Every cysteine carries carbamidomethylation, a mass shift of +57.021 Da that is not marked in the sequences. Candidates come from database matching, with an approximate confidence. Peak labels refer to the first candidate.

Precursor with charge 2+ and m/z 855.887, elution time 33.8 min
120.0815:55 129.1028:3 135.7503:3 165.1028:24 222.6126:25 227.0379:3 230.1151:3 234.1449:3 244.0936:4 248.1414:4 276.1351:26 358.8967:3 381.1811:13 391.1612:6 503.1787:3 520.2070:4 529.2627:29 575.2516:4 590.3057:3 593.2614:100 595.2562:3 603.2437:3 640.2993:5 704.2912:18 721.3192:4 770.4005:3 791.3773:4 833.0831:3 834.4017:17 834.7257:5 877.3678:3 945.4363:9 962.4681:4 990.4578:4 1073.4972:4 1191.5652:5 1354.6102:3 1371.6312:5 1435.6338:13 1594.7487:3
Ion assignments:
- 234.1449: y2
- 381.1811: y3
- 593.2614: y5
- 721.3192: y6
- 834.4017: y7
- 962.4681: y8
- 1191.5652: y10
- 1435.6338: y12
- 276.1351: b2
- 391.1612: b3
- 520.2070: b4
- 877.3678: b7
- 990.4578: b8
- 129.1028: y1-H2O
- 529.2627: y5-CH4SO
- 575.2516: y5-H2O
- 704.2912: y6-NH3
- 770.4005: y7-CH4SO
- 945.4363: y8-NH3
- 1073.4972: y9-NH3
- 1371.6312: y12-CH4SO
- 503.1787: b4-NH3
- 603.2437: b5-H2O
- 248.1414: a2
- 230.1151: int(TQ)
- 244.0936: int(QD)
- 120.0815: imm. F
Candidates, best first:
* FQDETQQLQPDM[+15.9949]SK | very high, 99%
Modified residues: oxidation on M12 | Monoisotopic mass: 1709.7567 Da | Bonds covered: 9 of 13 | Protein: Gamma-tubulin complex component 6 (TUBGCP6, Q96RT7) | Position in protein: 50-63 | Observed mass: 1709.759 Da

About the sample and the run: Sample species: Homo sapiens. Experimental condition: material: bladder tissue; method: LC-MS/MS, Q Exactive HF. Acquired with HCD fragmentation.